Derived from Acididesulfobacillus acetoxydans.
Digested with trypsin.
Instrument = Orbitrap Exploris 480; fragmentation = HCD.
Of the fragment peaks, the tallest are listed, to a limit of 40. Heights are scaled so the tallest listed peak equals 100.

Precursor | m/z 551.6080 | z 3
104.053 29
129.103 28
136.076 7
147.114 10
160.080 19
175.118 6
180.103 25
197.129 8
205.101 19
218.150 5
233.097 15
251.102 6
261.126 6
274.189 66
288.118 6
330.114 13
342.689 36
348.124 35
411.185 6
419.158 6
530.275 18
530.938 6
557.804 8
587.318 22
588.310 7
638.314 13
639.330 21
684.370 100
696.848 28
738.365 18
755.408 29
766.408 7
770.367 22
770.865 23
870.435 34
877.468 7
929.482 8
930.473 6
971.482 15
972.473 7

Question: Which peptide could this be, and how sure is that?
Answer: LM[+15.9949]DYGKYKYEQAK [0.99]

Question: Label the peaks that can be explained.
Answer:
m/z 104.053: immonium M
m/z 129.103: y1-18
m/z 136.076: immonium Y
m/z 147.114: y1
m/z 197.129: b2-64
m/z 218.150: y2
m/z 261.126: b2
m/z 530.275: precursor-64^3
m/z 557.804: y9^2
m/z 638.314: y5
m/z 639.330: y10^2
m/z 696.848: y11^2
m/z 738.365: y12-64^2
m/z 766.408: y6
m/z 770.367: y12^2
m/z 770.865: y12^2 isotope
m/z 929.482: y7
Likely also present: MTDAPPTDVR [z=2] - y1 175.118, b2 233.097, y2 274.189, b3 348.124, b4 419.158, y5 587.318, y6 684.370, y7 755.408, y8 870.435, y9 971.482